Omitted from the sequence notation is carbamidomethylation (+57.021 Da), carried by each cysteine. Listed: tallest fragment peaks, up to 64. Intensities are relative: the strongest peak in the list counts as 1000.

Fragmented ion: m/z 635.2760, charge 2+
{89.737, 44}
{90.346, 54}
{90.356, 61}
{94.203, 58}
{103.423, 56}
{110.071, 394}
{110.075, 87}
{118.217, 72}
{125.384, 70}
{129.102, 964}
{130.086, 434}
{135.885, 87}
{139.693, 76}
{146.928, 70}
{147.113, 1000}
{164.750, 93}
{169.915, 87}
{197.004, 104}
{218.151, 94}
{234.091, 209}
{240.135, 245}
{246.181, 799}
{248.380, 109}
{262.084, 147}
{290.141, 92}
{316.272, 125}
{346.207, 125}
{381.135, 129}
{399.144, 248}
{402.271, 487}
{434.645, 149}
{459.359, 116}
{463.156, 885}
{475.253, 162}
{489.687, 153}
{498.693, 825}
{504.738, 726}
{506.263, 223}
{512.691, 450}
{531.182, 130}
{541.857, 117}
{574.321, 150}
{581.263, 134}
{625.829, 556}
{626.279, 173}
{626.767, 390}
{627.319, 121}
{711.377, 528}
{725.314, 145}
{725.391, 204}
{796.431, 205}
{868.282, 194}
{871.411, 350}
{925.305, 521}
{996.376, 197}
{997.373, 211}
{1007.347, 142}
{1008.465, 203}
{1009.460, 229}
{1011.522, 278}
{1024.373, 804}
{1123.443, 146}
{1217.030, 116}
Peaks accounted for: y1+ +K = 147.113 | y2+ +V = 246.181 | y4+ +GV = 402.271 | y6+ +GD = 574.321 | y7+ +H = 711.377 | y8+ +C = 871.411 | y9+ +H = 1008.465 | y9++ = 504.738 | b2+ +CT = 262.084 | b3+ +H = 399.144 | b7+ = 868.282 | b7++ = 434.645 | b8+ +G = 925.305 | b8++ = 463.156 | b9+ +V = 1024.373 | b9++ = 512.691 | b10+ +V = 1123.443 | y1-H2O+ = 129.102 | y1-NH3+ = 130.086 | b3-H2O+ = 381.135 | a2+ = 234.091 | a9+ = 996.376 | parent-H2O++ = 626.279 | parent-NH3++ = 626.767 | H immonium = 110.071 | a9+ 13C = 997.373 | y9+ 13C = 1009.460
Best match: CTHCHGDGVVK, probability 99%
Mods: only the fixed ones
Formula: C50H80N18O17S2
Calculated mass: 1268.5390 Da
Share of listed intensity explained: 67%
Bonds covered: 8 of 10
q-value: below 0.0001
From protein: Chaperone protein DnaJ (dnaJ, A0A3R7XKN5)
Protein's organism: Prevotella intermedia
Neutral mass: 1268.537 Da
Residues the ladder does not order: C1-T2, G6-D7
Probably mixed in: EKSQAHIEAGAK [z=2] - y2+ = 218.151 | y4+ = 346.207 | y5+ = 475.253 | y7+ = 725.391 | y8+ = 796.431 | y10+ = 1011.522

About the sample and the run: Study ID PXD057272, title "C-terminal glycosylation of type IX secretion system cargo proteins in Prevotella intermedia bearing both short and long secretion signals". The sample was sourced from Prevotella intermedia ATCC 25611 = DSM 20706. Sample details: strain: ATCC 25611; medium: brain-heart infusion and tryptic soy broth with hemin, vitamin K and cysteine; time: 24 h growth. Cleavage enzyme: trypsin. Acquisition instrument: Orbitrap Fusion Lumos.